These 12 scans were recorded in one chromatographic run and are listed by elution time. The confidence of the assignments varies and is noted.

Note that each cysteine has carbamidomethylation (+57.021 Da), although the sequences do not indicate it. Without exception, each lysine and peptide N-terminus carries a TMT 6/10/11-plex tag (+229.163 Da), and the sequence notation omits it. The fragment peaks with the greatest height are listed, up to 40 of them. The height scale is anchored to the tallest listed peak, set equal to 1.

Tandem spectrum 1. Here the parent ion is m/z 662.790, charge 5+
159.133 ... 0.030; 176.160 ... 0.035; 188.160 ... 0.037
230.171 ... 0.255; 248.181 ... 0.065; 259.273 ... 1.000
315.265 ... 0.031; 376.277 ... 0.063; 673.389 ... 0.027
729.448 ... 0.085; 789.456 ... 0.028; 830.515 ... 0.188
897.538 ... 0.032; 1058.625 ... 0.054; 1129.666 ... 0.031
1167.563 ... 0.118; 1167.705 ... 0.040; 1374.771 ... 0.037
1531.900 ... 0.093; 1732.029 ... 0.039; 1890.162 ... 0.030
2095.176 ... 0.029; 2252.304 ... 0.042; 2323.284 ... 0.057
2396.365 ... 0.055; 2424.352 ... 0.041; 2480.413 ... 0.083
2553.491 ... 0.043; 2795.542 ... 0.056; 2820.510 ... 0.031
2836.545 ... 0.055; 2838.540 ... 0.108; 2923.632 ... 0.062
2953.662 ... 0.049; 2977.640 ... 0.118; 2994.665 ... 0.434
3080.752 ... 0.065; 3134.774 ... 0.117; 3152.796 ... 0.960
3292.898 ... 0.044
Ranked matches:
1) KQDVEAYEKPASKPAPQQK + a sodium ion in place of a proton (+21.982 Da) (site open)	tentative
Ions assigned: cleaved tag = 230.17, b3 = 830.52, y4 = 729.45, y16 = 2480.41, y1 = 376.28, b13-NH3 = 2396.37, b5 = 1058.63, y14 = 2252.30, y6 = 897.54, b6 = 1129.67

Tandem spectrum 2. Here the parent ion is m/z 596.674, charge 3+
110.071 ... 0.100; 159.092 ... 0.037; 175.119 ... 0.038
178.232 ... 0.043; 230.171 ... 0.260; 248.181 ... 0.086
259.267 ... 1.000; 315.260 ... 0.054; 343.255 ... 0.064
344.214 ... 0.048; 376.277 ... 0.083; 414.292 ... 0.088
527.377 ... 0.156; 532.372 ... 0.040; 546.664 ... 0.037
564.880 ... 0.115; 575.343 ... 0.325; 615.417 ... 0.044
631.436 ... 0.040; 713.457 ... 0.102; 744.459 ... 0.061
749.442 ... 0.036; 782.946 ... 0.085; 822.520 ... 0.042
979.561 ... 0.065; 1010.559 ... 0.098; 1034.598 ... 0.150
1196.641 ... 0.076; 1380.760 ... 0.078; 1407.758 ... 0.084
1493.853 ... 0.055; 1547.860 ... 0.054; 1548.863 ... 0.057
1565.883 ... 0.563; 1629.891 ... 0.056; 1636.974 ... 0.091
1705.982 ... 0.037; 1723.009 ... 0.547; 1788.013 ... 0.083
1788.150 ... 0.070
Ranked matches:
1) LALWHEEM[Oxidation]KR isolated at M+1	fairly confident
Ions assigned: cleaved tag = 230.17, b3 = 527.38, b4 = 713.46, H immonium = 110.07, y6-CH4SO = 1010.56, b2 = 414.29, y9-CH4SO = 1380.76, y7-CH4SO = 1196.64, b6 = 979.56, b1 = 343.26, y4-CH4SO = 744.46, a1 = 315.26, y3-CH4SO = 615.42, y1 = 175.12, W immonium = 159.09

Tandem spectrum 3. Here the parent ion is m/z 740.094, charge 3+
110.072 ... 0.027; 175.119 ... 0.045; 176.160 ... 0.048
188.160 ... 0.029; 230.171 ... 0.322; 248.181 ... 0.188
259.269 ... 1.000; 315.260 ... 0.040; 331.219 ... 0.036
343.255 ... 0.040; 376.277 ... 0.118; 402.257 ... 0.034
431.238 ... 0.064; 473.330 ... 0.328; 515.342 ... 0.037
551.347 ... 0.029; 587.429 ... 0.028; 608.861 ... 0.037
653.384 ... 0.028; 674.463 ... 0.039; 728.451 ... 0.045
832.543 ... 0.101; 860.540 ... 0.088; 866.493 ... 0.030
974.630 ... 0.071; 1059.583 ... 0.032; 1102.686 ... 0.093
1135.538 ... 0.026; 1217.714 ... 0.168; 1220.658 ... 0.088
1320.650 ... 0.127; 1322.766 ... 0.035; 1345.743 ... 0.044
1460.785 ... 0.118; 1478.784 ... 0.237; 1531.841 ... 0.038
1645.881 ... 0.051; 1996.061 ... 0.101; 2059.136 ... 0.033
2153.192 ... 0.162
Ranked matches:
1) KSWLQN[Deamidated]ENANVPK isolated at M+2	leaning
2) KSWLQ[Deamidated]NENANVPK isolated at M+2	doubtful
Ions assigned, assuming the first: y2 = 473.33, cleaved tag = 230.17, y1 = 376.28, a3 = 832.54, b3 = 860.54, b7 = 1345.74, b2 = 674.46, b6(2+) = 608.86, b5(2+) = 551.35, b1 = 587.43

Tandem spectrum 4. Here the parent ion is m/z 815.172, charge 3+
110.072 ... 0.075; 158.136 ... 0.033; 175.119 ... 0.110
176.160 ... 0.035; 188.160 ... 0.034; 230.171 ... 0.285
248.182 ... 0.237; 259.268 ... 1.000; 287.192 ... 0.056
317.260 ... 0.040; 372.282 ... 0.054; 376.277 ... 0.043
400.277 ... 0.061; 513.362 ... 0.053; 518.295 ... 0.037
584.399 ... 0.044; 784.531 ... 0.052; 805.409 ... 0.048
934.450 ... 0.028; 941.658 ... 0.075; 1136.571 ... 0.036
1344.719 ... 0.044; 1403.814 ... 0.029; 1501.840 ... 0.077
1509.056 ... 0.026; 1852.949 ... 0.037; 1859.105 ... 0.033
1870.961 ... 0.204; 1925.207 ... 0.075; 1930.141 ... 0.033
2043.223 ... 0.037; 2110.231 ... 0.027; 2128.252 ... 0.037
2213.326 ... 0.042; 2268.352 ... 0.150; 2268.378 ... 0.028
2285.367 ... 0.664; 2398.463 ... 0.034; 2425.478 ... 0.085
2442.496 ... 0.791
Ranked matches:
1) GILAKPLKEGTETIER isolated at M+1	confident
Ions assigned: parent = 2442.50, cleaved tag = 230.17, y1 = 175.12, y11 = 1501.84, b5 = 941.66, b12 = 1925.21, b2 = 400.28, b1 = 287.19, a2 = 372.28, b3 = 513.36, y7 = 805.41, b4 = 584.40, y14 = 2043.22, y4 = 518.30, y13 = 1930.14, y12 = 1859.11, b15 = 2268.38, y8 = 934.45, b8 = 1509.06

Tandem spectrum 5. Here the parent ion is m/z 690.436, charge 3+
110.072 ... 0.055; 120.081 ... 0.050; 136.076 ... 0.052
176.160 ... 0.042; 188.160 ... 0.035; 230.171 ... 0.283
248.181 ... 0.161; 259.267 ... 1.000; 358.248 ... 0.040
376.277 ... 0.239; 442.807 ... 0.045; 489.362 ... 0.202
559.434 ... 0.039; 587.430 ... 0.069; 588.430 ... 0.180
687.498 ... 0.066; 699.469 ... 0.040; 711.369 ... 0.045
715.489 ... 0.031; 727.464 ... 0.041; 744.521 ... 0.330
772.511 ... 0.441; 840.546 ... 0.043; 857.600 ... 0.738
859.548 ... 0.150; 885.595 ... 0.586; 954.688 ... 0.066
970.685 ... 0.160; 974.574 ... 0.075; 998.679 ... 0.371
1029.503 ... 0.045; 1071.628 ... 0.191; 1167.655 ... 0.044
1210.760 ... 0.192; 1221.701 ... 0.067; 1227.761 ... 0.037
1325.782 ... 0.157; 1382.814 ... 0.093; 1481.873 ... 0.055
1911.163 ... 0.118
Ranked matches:
1) KQGILPDN[Deamidated]GVVLK	confident
Ions assigned: a4 = 857.60, b4 = 885.60, b3 = 772.51, b5 = 998.68, y5 = 744.52, cleaved tag = 230.17, y1 = 376.28, y2 = 489.36, b7 = 1210.76, y8 = 1071.63, y3 = 588.43, a5 = 970.69, b8 = 1325.78, y6 = 859.55, b9 = 1382.81, y7 = 974.57, b1 = 587.43, y4 = 687.50, b10 = 1481.87, b2(2+) = 358.25, a1 = 559.43, b2 = 715.49

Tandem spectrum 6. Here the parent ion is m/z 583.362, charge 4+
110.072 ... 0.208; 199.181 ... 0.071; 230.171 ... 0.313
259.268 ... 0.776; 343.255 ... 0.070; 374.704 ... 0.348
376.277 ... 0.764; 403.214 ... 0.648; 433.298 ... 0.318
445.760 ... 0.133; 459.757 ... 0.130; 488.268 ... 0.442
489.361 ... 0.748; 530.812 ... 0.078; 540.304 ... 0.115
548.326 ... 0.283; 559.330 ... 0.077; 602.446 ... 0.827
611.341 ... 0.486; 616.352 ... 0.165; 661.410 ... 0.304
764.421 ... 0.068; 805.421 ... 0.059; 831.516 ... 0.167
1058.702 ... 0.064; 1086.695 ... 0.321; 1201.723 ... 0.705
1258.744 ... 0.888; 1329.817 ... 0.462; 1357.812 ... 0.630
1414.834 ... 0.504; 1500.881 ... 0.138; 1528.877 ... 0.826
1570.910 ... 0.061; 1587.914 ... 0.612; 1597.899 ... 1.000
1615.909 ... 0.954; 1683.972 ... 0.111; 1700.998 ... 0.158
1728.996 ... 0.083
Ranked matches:
1) LSEGIKN[Deamidated]GVGNSILIK	confident
Ions assigned: b12-H2O = 1597.90, b12 = 1615.91, b8 = 1258.74, y3 = 602.45, b11 = 1528.88, y1 = 376.28, y2 = 489.36, b7 = 1201.72, b9 = 1357.81, a12 = 1587.91, b10 = 1414.83, a9 = 1329.82, b6 = 1086.70, cleaved tag = 230.17, b4 = 616.35, a13 = 1701.00, a11 = 1500.88, b13 = 1729.00, b3 = 559.33, b1 = 343.26, a6 = 1058.70

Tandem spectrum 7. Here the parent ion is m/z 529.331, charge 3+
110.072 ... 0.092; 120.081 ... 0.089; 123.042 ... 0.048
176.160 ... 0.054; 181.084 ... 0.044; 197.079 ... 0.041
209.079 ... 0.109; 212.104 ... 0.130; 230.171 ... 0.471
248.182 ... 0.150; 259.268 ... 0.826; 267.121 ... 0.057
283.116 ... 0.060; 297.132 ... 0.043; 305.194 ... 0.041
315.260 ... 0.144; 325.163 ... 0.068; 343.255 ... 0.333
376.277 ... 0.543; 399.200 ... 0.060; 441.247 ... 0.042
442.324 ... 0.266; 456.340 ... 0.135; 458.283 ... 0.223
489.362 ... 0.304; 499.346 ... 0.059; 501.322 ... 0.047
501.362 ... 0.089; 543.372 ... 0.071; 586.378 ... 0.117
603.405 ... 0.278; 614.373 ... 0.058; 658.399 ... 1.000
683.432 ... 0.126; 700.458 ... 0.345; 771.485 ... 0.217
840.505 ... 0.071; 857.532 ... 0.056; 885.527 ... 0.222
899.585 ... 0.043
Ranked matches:
1) ILSDLNPNIK isolated at M+1	confident
Ions assigned: b4 = 658.40, y1 = 376.28, cleaved tag = 230.17, y4 = 700.46, b1 = 343.26, y2 = 489.36, y3 = 603.41, b6 = 885.53, b5 = 771.49, a1 = 315.26, b2 = 456.34, internal NP = 212.10, y4-NH3 = 683.43, y3-NH3 = 586.38, b3 = 543.37, a6 = 857.53

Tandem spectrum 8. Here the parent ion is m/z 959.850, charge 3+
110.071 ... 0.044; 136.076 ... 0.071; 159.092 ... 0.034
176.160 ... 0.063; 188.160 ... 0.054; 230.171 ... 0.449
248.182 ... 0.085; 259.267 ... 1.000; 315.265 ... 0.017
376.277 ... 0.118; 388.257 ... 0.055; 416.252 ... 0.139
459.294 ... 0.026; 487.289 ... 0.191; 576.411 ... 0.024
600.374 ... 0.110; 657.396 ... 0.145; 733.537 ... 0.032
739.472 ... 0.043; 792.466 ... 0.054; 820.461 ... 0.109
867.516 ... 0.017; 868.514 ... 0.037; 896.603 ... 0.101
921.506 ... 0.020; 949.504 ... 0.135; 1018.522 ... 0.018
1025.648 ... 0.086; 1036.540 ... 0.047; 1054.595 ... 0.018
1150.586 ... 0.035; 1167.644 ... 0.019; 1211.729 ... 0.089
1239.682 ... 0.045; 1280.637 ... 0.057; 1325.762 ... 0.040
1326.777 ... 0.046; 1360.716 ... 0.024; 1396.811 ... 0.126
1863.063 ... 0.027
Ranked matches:
1) WALGYESNETVANWEYKK isolated at M+2	confident
Ions assigned: cleaved tag = 230.17, b2 = 487.29, b4 = 657.40, b1 = 416.25, b6 = 949.50, y7 = 1396.81, y1 = 376.28, b3 = 600.37, b5 = 820.46, y3 = 896.60, y5 = 1211.73, y4 = 1025.65, Y immonium = 136.08, a1 = 388.26, a5 = 792.47, b7 = 1036.54, y6 = 1325.76, b8 = 1150.59, W immonium = 159.09, y2 = 733.54, a2 = 459.29, a6 = 921.51, b7-H2O = 1018.52

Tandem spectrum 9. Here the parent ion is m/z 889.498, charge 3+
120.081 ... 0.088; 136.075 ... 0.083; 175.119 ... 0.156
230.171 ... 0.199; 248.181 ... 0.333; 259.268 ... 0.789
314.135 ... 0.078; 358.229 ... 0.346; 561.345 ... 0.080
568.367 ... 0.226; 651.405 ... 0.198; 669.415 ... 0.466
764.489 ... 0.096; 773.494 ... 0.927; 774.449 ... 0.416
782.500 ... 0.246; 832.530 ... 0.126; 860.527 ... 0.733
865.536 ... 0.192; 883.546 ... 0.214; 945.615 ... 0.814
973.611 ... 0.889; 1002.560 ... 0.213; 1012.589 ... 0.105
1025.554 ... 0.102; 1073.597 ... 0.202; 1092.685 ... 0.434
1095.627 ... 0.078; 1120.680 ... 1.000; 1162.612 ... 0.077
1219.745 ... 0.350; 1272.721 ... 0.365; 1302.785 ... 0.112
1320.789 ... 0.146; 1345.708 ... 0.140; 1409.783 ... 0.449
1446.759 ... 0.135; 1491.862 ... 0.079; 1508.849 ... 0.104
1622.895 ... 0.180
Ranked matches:
1) KADSIFVTGNTAIDALNTTVR isolated at M+1	confident
Ions assigned: b6 = 1120.68, b3 = 773.49, b5 = 973.61, a5 = 945.62, b4 = 860.53, a6 = 1092.69, y7 = 774.45, b7 = 1219.75, y9 = 1002.56, y10 = 1073.60, cleaved tag = 230.17, y1 = 175.12, b8 = 1320.79, y13 = 1345.71, y14 = 1446.76, a4 = 832.53, b8-H2O = 1302.79, F immonium = 120.08, b10 = 1491.86

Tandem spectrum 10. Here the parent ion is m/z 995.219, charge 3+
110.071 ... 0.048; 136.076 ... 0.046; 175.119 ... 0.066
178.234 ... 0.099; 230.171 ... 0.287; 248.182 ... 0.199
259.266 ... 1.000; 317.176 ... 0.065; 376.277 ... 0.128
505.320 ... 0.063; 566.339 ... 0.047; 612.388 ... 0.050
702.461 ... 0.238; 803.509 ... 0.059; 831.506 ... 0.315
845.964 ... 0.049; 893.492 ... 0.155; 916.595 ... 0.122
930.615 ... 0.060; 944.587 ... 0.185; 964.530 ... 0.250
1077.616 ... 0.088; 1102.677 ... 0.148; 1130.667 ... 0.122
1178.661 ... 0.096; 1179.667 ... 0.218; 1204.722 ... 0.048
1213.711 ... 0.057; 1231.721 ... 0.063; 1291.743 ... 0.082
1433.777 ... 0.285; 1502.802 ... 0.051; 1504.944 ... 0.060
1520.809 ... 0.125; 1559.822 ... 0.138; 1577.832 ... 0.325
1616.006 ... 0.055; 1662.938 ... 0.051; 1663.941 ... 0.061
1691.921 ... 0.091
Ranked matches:
1) IKETLPGWQLDSFNYLN[Deamidated]EK	doubtful
2) IKETLPGWQLDSFN[Deamidated]YLNEK	doubtful
3) IKETLPGWQ[Deamidated]LDSFNYLNEK	doubtful
4) IKETLPGWQLDSFNYLNEK isolated at M+1	doubtful
Ions assigned, assuming the first: cleaved tag = 230.17, y1 = 376.28, y2 = 505.32, b4 = 930.62, Y immonium = 136.08

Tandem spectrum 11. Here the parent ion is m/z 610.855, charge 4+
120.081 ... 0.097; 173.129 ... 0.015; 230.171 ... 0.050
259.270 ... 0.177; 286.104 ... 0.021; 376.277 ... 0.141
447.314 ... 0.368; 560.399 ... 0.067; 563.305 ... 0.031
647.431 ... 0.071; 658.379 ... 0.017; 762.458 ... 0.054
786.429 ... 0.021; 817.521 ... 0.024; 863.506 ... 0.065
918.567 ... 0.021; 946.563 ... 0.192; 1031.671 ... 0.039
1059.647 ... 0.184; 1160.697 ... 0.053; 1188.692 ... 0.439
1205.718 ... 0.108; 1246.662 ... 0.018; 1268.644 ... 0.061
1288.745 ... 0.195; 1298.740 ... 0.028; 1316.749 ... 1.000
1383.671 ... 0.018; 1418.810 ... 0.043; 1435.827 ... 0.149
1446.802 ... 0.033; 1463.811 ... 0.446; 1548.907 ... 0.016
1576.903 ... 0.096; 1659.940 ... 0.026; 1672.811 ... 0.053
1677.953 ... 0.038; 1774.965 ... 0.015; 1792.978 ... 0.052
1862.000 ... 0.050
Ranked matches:
1) TKEEIEQFLTDSLAK isolated at M+1	confident
Ions assigned: b7 = 1316.75, b8 = 1463.81, b6 = 1188.69, y2 = 447.31, b4 = 946.56, b5 = 1059.65, a8 = 1435.83, y1 = 376.28, F immonium = 120.08, b9 = 1576.90, y4 = 647.43, y3 = 560.40, y6 = 863.51, y5 = 762.46, a6 = 1160.70, b11 = 1792.98, b12-H2O = 1862.00, cleaved tag = 230.17, b10 = 1677.95, b8-NH3 = 1446.80, b7-H2O = 1298.74, b10-H2O = 1659.94, b3 = 817.52, a4 = 918.57, a9 = 1548.91, b11-H2O = 1774.97

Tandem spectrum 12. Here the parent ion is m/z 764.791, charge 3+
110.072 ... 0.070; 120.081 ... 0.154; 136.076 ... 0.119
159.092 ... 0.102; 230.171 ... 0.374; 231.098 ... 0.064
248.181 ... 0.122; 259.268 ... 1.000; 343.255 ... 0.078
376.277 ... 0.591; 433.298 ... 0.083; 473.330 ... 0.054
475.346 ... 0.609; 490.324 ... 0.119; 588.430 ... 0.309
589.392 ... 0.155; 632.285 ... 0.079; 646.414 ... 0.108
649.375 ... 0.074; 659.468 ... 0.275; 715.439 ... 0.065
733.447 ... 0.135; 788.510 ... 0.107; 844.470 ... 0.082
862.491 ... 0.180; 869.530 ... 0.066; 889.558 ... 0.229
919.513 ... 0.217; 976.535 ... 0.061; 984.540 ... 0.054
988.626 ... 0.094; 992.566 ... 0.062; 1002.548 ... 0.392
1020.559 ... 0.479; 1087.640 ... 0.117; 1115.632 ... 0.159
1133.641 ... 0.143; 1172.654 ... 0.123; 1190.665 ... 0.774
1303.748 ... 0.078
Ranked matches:
1) LFVGSEGTLGIVTEAIVK isolated at M+1	confident
Ions assigned: b10 = 1190.67, y2 = 475.35, y1 = 376.28, b8 = 1020.56, b8-H2O = 1002.55, cleaved tag = 230.17, y3 = 588.43, y4 = 659.47, y6 = 889.56, b7 = 919.51, b6 = 862.49, b9-H2O = 1115.63, b3 = 589.39, F immonium = 120.08, b9 = 1133.64, b5 = 733.45, b10-H2O = 1172.65, b2 = 490.32, b4 = 646.41, y5 = 788.51, y7 = 988.63, b11 = 1303.75, b1 = 343.26, internal TE = 231.10, a8 = 992.57

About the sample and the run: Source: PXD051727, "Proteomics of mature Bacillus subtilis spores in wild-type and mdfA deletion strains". Species of origin: Bacillus subtilis PY79. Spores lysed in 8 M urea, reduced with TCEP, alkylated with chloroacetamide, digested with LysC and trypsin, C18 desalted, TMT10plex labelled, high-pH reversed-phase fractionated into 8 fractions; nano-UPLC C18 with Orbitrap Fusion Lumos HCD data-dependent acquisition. Sample conditions: strain: PY79; material: mature spores; extract: high pH reversed-phase peptide fraction; fraction: 6. The proteins underwent trypsin digestion.